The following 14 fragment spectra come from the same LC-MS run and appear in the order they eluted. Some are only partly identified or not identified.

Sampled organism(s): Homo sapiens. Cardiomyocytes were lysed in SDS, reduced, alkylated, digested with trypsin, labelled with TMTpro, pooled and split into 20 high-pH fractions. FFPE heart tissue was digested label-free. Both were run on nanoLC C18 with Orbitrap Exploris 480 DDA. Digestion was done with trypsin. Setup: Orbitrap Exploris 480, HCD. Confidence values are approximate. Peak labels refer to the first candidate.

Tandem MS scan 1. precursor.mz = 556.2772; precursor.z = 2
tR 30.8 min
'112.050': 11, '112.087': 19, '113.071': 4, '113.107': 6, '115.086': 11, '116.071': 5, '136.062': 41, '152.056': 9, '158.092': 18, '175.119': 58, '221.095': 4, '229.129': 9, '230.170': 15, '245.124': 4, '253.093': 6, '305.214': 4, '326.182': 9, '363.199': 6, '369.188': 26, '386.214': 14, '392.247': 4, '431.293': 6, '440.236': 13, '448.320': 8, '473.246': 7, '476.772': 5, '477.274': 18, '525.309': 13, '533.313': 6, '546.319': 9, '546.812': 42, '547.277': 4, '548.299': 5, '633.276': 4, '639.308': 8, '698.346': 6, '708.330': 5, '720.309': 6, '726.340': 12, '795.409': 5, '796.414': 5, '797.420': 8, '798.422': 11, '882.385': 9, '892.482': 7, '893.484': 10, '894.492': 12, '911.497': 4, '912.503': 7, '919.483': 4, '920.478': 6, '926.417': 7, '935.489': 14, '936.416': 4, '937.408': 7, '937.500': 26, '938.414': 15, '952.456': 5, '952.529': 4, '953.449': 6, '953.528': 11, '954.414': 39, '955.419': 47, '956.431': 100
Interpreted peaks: 175.119 y_1, 369.188 y_4-NH3, 112.087 imm R-NH3, 158.092 y_1-NH3, 386.214 y_4, 726.340 b_4, 639.308 b_3, 473.246 y_5, 698.346 a_4, 720.309 y_7, 708.330 b_4-H2O, 547.277 prec-H2O++, 305.214 intact tag, 392.247 b_1, 633.276 y_6
Leading candidate: (+304.21)-SSC(+57.02)SPGGR
Match confidence: secure
Chemical formula: C37[13C]7H75N13[15N]2O16S
Monoisotopic mass: 1110.5412 Da
Intensity explained: 23%
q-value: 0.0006

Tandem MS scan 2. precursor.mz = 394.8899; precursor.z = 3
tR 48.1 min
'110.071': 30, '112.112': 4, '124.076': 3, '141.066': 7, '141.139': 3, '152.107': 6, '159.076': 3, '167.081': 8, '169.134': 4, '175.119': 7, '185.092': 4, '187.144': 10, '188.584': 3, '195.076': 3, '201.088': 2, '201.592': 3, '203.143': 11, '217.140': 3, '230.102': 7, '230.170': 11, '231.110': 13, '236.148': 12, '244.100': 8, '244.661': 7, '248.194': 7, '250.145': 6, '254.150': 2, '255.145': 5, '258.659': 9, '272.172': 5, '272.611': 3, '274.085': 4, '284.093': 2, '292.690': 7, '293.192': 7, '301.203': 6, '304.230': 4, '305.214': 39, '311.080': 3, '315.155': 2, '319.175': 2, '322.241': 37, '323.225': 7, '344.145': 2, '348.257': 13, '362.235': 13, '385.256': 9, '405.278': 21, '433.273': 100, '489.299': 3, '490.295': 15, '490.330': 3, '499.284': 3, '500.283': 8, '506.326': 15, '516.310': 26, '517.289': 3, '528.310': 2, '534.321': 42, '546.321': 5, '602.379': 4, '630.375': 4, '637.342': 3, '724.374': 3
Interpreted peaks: 305.214 intact tag, 110.071 imm H, 362.235 b_1, 385.256 y_3, 500.283 y_4, 175.119 y_1, 255.145 y_2-NH3, 546.321 b_3, 272.172 y_2, 637.342 y_5, 724.374 y_6, 319.175 y_5++, 528.310 b_3-H2O
Leading candidate: (+304.21)-GPSHDLPR
Match confidence: probable
Chemical formula: C45[13C]7H84N14[15N]2O15
Monoisotopic mass: 1181.6478 Da
Intensity explained: 21%
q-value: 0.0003

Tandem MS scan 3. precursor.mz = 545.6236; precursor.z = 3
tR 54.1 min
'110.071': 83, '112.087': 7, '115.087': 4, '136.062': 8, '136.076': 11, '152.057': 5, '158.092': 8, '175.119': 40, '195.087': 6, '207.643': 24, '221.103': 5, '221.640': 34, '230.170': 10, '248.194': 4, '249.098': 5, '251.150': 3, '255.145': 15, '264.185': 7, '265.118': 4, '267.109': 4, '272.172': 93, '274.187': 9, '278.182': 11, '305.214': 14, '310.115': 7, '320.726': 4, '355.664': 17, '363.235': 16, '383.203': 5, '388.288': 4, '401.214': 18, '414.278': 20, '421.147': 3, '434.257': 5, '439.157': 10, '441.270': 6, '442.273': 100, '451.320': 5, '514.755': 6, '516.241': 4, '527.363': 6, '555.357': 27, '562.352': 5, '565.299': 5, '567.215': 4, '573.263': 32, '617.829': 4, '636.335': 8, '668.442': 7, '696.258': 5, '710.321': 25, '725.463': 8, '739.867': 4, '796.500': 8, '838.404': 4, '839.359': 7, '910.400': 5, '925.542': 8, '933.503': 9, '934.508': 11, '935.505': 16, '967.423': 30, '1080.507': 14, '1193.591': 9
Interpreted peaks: 442.273 b_1, 272.172 y_2, 110.071 imm H, 175.119 y_1, 221.640 b_1++, 573.263 y_5, 967.423 y_9, 555.357 b_2, 710.321 y_6, 414.278 a_1, 401.214 y_3, 355.664 y_6++, 363.235 b_4++, 255.145 y_2-NH3, 1080.507 y_10, 305.214 intact tag, 278.182 b_2++, 439.157 EHGD internal, 1193.591 y_11, 925.542 b_6, 158.092 y_1-NH3, 796.500 b_5, 725.463 b_4, 112.087 imm R-NH3, 310.115 HGD internal, 668.442 b_3, 839.359 y_7, 195.087 HG internal, 527.363 a_2, 910.400 y_8, 249.098 EH-H2O internal, 383.203 y_3-H2O, 516.241 y_4, 617.829 b_9++, 267.109 EH internal
Leading candidate: (+304.21)-HLLGAEHGDEPR
Match confidence: secure
Chemical formula: C64[13C]7H112N20[15N]2O22
Monoisotopic mass: 1633.8497 Da
Intensity explained: 78%
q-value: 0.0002

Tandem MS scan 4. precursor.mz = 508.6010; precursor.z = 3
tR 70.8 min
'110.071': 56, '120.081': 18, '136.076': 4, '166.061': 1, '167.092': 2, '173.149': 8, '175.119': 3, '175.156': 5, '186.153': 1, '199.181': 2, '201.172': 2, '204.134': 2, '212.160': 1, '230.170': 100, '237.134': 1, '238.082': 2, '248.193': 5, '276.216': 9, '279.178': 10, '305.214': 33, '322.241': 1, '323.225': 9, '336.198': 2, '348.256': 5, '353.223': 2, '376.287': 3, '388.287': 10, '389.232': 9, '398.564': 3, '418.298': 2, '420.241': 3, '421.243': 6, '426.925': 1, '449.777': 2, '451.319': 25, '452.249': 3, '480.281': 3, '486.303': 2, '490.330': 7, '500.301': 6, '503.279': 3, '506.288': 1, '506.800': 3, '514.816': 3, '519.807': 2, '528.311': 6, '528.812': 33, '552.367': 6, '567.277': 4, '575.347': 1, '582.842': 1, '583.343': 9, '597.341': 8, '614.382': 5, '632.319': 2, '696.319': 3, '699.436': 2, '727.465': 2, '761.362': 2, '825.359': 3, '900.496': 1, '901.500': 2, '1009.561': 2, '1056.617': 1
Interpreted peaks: 305.214 intact tag, 451.319 y_1, 120.081 imm F, 552.367 y_2, 567.277 b_2, 825.359 b_4, 696.319 b_3, 503.279 b_2-CH4SO, 452.249 b_1, 761.362 b_4-CH4SO, 699.436 y_3, 632.319 b_3-CH4SO
Leading candidate: (+304.21)-M(+15.99)DEEFTK(+304.21)
Match confidence: probable
Chemical formula: C54[13C]14H108N10[15N]4O22S
Monoisotopic mass: 1522.7834 Da
Intensity explained: 22%
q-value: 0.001

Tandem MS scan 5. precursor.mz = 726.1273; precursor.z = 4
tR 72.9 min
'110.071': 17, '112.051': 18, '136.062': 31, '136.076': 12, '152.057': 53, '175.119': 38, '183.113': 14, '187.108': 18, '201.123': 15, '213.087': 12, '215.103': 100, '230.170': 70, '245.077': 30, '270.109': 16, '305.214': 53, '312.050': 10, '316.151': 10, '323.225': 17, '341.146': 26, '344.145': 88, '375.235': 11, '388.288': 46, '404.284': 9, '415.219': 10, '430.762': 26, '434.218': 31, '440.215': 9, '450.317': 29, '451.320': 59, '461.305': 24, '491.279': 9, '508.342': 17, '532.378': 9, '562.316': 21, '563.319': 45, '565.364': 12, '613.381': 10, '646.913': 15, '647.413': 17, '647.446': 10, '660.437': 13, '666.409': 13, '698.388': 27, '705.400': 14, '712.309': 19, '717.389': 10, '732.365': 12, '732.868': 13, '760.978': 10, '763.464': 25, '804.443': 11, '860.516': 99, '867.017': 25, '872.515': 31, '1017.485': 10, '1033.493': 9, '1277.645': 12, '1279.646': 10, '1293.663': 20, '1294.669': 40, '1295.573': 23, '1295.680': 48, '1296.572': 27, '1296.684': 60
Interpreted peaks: 451.320 y_1, 305.214 intact tag, 508.342 y_2, 732.868 b_10++ isotope, 732.365 b_10++
Leading candidate: (+304.21)-RQDSDLVQC(+57.02)GVTSPSSAEATGK(+304.21)
Match confidence: uncertain

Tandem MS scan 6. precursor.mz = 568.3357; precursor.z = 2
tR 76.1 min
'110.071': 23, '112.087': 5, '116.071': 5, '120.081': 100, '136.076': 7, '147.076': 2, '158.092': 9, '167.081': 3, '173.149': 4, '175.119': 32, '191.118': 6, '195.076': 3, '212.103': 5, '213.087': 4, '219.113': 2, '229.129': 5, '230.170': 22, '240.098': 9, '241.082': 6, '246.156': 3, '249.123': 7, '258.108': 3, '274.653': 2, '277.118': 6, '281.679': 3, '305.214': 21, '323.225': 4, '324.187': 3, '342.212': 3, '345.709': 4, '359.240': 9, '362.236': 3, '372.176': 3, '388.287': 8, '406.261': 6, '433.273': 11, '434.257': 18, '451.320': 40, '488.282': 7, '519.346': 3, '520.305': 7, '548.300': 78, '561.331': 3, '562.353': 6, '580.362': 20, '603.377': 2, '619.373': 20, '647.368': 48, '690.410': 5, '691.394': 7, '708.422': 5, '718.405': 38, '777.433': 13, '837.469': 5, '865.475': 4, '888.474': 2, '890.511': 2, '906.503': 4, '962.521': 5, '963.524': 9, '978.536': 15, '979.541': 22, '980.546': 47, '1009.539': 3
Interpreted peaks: 175.119 y_1, 305.214 intact tag, 777.433 b_4, 158.092 y_1-NH3, 359.240 y_3, 488.282 y_4, 406.261 b_1, 112.087 imm R-NH3, 229.129 y_2-NH3, 519.346 b_2, 246.156 y_2, 342.212 y_3-NH3, 890.511 b_5
Leading candidate: (+304.21)-TIEELAR
Match confidence: probable
Chemical formula: C43[13C]7H87N11[15N]2O16
Monoisotopic mass: 1134.6569 Da
Intensity explained: 15%
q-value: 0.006

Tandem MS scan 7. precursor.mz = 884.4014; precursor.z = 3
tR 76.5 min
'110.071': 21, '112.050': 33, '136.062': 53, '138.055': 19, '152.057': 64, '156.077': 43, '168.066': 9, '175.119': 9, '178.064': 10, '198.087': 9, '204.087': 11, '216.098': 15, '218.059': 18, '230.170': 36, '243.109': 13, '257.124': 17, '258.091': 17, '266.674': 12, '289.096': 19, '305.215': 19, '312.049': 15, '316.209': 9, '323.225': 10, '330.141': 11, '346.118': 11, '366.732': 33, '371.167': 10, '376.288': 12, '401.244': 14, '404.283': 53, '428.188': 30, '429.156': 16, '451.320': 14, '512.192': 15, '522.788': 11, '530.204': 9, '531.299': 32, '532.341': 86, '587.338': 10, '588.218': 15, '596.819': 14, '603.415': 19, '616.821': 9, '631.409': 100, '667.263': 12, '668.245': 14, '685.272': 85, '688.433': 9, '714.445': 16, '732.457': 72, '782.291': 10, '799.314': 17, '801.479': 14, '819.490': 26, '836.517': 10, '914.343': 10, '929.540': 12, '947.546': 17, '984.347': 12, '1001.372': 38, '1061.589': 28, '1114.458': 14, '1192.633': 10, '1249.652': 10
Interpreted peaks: 631.409 b_3, 532.341 b_2, 685.272 y_6, 732.457 b_4, 404.283 b_1, 156.077 y_1, 1001.372 y_9, 428.188 y_4, 1061.589 b_7, 819.490 b_5, 110.071 imm H, 289.096 C(+57.02)Q internal, 603.415 a_3, 305.215 intact tag, 218.059 GC(+57.02) internal, 258.091 PC(+57.02) internal, 947.546 b_6, 257.124 y_2, 799.314 y_7, 429.156 NPC(+57.02)G internal, 714.445 b_4-H2O, 216.098 SQ internal, 588.218 y_5, 1114.458 y_10, 668.245 y_6-NH3, 801.479 b_5-H2O, 243.109 QN internal, 984.347 y_9-NH3, 929.540 b_6-H2O, 376.288 a_1, 667.263 y_6-H2O, 330.141 SQN internal, 346.118 GC(+57.02)Q internal, 371.167 y_3, 782.291 y_7-NH3, 914.343 y_8, 1249.652 b_9, 1192.633 b_8, 530.204 PC(+57.02)GNT internal, 198.087 SQ-H2O internal
Leading candidate: (+304.21)-VQVTSQNMGC(+57.02)QISDNPC(+57.02)GNTH
Match confidence: secure
Chemical formula: C99[13C]7H172N32[15N]2O39S3
Monoisotopic mass: 2650.1859 Da
Intensity explained: 68%
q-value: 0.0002

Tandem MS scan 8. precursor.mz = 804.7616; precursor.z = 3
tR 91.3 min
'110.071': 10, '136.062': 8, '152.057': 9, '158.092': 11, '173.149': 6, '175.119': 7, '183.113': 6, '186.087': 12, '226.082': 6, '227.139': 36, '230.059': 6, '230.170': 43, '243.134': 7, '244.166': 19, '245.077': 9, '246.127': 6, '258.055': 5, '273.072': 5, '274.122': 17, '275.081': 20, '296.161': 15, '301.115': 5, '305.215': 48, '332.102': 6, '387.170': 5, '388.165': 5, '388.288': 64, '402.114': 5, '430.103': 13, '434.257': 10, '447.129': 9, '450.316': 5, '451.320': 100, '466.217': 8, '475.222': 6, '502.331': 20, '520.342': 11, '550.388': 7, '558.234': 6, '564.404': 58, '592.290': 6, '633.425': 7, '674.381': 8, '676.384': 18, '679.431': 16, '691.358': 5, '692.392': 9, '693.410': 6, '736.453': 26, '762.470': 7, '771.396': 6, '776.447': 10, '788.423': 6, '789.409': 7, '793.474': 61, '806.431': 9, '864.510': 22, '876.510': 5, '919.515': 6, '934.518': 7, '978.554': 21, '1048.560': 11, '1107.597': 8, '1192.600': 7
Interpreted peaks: 451.320 y_1, 793.474 y_5, 564.404 y_2, 305.215 intact tag, 227.139 b_2, 736.453 y_4, 864.510 y_6, 978.554 y_7, 502.331 SK(+304.21)-H2O internal, 275.081 C(+57.02)N internal, 274.122 LC(+57.02) internal, 679.431 y_3, 186.087 NA internal, 158.092 NA-CO internal, 520.342 SK(+304.21) internal, 776.447 y_5-NH3, 447.129 C(+57.02)NGD internal, 692.392 GDSK(+304.21) internal, 1107.597 y_8, 762.470 SK(+304.21)LE internal, 1192.600 b_8, 243.134 LE internal, 633.425 SK(+304.21)L internal, 246.127 LC(+57.02)-CO internal, 332.102 C(+57.02)NG internal, 919.515 y_12-NH3++, 558.234 b_5, 388.165 LC(+57.02)N internal, 387.170 b_3, 301.115 AGGD internal
Leading candidate: (+42.01)-ALC(+57.02)NGDSK(+304.21)LENAGGDLK(+304.21)
Match confidence: secure
Chemical formula: C89[13C]14H172N24[15N]4O35S
Monoisotopic mass: 2411.2612 Da
Intensity explained: 61%
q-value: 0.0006

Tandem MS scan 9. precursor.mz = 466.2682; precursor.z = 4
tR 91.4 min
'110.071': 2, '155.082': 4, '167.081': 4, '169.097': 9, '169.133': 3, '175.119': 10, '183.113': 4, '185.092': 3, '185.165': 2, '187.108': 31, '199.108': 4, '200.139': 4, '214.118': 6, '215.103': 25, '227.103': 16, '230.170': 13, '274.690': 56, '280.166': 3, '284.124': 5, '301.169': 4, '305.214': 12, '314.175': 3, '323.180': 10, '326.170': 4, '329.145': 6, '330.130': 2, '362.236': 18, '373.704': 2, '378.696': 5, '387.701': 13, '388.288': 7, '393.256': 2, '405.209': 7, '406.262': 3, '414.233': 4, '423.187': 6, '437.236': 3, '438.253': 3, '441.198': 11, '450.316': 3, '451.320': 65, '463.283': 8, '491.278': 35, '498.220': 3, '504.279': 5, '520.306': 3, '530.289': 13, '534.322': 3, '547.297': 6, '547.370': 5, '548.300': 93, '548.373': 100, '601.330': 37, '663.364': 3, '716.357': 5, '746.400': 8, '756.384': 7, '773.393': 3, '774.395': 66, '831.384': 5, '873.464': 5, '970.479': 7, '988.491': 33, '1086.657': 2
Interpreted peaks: 548.373 y_2, 548.300 b_3, 774.395 b_5, 451.320 y_1, 274.690 y_2++, 491.278 b_2, 988.491 b_7, 187.108 VD-CO internal, 215.103 VD internal, 362.236 b_1, 227.103 PE internal, 530.289 b_3-H2O, 305.214 intact tag, 441.198 PEVD internal, 746.400 a_5, 463.283 a_2, 756.384 b_5-H2O, 970.479 b_7-H2O, 329.145 DVN internal, 214.118 VN internal, 873.464 b_6, 284.124 EGP internal, 199.108 PE-CO internal, 326.170 PEV internal, 155.082 GP internal, 520.306 a_3
Leading candidate: (+304.21)-GEGPEVDVNLPK(+304.21)
Match confidence: secure
Chemical formula: C70[13C]14H138N16[15N]4O26
Monoisotopic mass: 1861.0442 Da
Intensity explained: 75%
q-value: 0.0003

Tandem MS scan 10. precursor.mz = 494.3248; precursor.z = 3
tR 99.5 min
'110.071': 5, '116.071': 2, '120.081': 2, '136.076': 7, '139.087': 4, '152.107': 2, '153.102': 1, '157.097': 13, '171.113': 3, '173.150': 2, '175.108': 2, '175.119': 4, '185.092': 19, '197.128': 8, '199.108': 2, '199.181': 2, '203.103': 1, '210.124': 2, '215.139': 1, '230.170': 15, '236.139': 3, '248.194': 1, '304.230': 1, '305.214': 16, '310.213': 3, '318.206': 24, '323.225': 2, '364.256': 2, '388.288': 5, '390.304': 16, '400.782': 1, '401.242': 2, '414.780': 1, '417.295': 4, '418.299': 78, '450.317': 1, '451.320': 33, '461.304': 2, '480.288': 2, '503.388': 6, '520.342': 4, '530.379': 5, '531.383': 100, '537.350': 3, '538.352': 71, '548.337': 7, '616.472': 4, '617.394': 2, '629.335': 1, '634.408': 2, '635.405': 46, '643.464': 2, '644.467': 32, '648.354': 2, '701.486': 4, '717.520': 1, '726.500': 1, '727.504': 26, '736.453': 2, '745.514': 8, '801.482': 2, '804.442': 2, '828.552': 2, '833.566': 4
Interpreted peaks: 531.383 b_2, 418.299 b_1, 538.352 y_2, 635.405 y_3, 451.320 y_1, 644.467 b_3, 727.504 b_4-H2O, 318.206 y_3++, 185.092 PS internal, 305.214 intact tag, 390.304 a_1, 157.097 PS-CO internal, 745.514 b_4, 197.128 LT-H2O internal, 503.388 a_2, 616.472 a_3, 520.342 y_2-H2O, 171.113 TP-CO internal, 175.108 TT-CO internal, 736.453 y_4, 199.108 TP internal, 617.394 y_3-H2O, 828.552 b_5-H2O, 203.103 TT internal, 717.520 a_4, 215.139 LT internal
Leading candidate: (+304.21)-LLLTTPSK(+304.21)
Match confidence: secure
Chemical formula: C56[13C]14H123N11[15N]4O18
Monoisotopic mass: 1479.9522 Da
Intensity explained: 82%
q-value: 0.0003

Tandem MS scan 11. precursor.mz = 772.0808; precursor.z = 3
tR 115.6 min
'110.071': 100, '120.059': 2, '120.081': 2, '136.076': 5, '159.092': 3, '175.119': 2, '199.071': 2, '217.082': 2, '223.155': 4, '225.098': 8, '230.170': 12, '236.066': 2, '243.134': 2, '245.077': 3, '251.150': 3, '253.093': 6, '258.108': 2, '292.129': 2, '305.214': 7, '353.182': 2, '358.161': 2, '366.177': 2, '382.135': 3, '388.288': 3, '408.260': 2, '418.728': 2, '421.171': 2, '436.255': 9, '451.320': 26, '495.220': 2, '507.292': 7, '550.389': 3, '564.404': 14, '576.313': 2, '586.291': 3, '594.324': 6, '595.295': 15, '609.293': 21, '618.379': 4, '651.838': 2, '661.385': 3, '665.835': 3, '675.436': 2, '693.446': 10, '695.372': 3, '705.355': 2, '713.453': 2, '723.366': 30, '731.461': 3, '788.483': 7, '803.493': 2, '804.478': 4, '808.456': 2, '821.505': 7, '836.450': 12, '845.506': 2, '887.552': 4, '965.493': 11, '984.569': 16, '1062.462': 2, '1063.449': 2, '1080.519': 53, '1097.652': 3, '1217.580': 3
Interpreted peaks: 110.071 imm H, 1080.519 b_7, 723.366 b_4, 451.320 y_1, 609.293 b_8++, 984.569 y_5, 564.404 y_2, 836.450 b_5, 965.493 b_6, 693.446 y_3, 436.255 b_1, 225.098 DH-CO internal, 507.292 b_2, 305.214 intact tag, 821.505 y_4, 594.324 b_3, 253.093 DH internal, 136.076 imm Y, 804.478 y_4-NH3, 223.155 HI-CO internal, 665.835 b_9++, 382.135 EDH internal, 695.372 a_4, 251.150 HI internal, 1217.580 b_8, 1097.652 y_6, 245.077 ED internal, 292.129 YQ internal, 358.161 IED internal, 576.313 b_3-H2O, 421.171 YQE internal, 675.436 y_3-H2O, 803.493 y_4-H2O, 808.456 a_5, 258.108 QE internal, 243.134 EI internal, 366.177 DHI internal, 705.355 b_4-H2O, 408.260 a_1, 495.220 IEDH internal, 199.071 SE-H2O internal, 217.082 SE internal
Leading candidate: (+304.21)-MASEIEDHIYQELK(+304.21)
Match confidence: secure
Chemical formula: C90[13C]14H166N20[15N]4O32S
Monoisotopic mass: 2313.2172 Da
Intensity explained: 83%
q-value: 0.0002

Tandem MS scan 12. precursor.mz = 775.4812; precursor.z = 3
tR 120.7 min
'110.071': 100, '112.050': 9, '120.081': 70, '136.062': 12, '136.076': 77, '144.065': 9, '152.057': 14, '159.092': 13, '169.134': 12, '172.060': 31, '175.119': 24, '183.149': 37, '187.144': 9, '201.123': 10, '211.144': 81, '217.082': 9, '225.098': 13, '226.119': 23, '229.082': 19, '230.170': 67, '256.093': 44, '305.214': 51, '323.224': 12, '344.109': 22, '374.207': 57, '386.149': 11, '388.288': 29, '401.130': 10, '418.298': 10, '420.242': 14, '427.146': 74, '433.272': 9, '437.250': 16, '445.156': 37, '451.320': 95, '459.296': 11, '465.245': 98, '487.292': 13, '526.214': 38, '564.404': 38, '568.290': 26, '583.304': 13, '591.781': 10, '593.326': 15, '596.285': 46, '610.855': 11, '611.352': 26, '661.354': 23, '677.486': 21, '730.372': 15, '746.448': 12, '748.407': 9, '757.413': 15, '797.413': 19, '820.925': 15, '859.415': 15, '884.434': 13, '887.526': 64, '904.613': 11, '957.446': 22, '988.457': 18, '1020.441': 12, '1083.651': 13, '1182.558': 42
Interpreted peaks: 110.071 imm H, 451.320 y_1, 887.526 b_6, 305.214 intact tag, 564.404 y_2, 661.354 b_4, 677.486 y_3, 437.250 VHSL internal, 757.413 b_5-NH3, 1083.651 b_8, 610.855 b_9++, 904.613 y_5, 433.272 b_1
Leading candidate: (+304.21)-QNGGLIPVHSLNLLLK(+304.21)
Match confidence: secure
Chemical formula: C94[13C]14H184N24[15N]4O27
Monoisotopic mass: 2323.4237 Da
Intensity explained: 26%
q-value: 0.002

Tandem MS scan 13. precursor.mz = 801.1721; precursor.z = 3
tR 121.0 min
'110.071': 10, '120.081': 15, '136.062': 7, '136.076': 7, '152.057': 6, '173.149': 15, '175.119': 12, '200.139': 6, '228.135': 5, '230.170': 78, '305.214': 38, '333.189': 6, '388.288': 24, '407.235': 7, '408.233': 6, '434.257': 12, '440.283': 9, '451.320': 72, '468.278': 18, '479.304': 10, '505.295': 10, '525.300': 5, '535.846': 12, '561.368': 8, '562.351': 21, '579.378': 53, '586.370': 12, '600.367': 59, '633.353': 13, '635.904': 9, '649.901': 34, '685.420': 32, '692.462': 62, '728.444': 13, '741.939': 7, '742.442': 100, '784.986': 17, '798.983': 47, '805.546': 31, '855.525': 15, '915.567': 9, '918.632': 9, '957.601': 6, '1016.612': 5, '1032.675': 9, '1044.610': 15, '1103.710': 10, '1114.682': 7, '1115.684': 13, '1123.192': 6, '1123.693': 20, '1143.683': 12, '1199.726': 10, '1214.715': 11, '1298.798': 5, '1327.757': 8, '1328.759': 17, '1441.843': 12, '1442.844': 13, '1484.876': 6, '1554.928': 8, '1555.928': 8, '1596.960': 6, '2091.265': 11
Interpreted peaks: 742.442 b_8++, 451.320 y_1, 692.462 y_3, 600.367 b_5++, 579.378 y_2, 798.983 b_9++, 305.214 intact tag, 649.901 b_6++, 685.420 b_7++, 805.546 y_4, 562.351 y_2-NH3, 468.278 b_1, 855.525 b_10++, 535.846 b_4++, 1103.710 y_7, 479.304 b_3++, 1199.726 b_5, 440.283 a_1, 1032.675 y_6, 918.632 y_5, 561.368 y_2-H2O, 136.076 imm Y, 957.601 b_3, 1596.960 b_9, 200.139 NL-CO internal, 525.300 b_2, 228.135 NL internal, 1298.798 b_6
Leading candidate: (+304.21)-YGK(+304.21)LEVANLLLQK(+304.21)
Match confidence: secure
Chemical formula: C93[13C]21H192N20[15N]6O28
Monoisotopic mass: 2400.4926 Da
Intensity explained: 60%
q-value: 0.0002

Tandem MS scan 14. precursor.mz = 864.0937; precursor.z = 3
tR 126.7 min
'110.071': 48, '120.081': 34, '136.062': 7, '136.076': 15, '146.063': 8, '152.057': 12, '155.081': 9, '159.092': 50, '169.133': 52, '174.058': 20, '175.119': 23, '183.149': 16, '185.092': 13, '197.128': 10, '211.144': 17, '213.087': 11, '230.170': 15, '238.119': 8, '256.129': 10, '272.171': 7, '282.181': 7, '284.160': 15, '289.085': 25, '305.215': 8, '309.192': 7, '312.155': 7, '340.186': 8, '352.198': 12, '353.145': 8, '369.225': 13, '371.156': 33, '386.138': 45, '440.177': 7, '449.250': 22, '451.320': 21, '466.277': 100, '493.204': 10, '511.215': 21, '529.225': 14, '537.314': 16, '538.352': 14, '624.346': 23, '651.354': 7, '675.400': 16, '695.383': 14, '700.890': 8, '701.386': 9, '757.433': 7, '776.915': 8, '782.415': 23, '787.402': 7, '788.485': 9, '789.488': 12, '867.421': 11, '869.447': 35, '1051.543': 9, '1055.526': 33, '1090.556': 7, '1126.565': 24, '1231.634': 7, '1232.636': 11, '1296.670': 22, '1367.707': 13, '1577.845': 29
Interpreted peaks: 466.277 y_4, 169.133 PV-CO internal, 159.092 imm W, 386.138 b_3, 869.447 y_9, 1055.526 y_10, 371.156 PGTD internal, 1577.845 y_16, 289.085 b_2, 1126.565 y_11, 782.415 y_8, 624.346 y_6, 175.119 y_1, 449.250 y_4-NH3, 1296.670 y_13, 174.058 b_1, 211.144 PL internal, 183.149 PL-CO internal, 537.314 y_5, 695.383 y_7, 529.225 PGTDSA internal, 1367.707 y_14, 369.225 y_3, 185.092 DP-CO internal, 352.198 y_3-NH3, 213.087 DP internal, 256.129 PGT internal, 197.128 PV internal, 155.081 PG internal, 146.063 a_1, 238.119 PGT-H2O internal, 272.171 y_2, 312.155 DPV internal, 282.181 APL internal
Leading candidate: (+42.01)-MDPVPGTDSAPLAGLAWSSASAPPPR
Match confidence: secure
Chemical formula: C114H176N30O37S
Monoisotopic mass: 2589.2533 Da
Intensity explained: 67%
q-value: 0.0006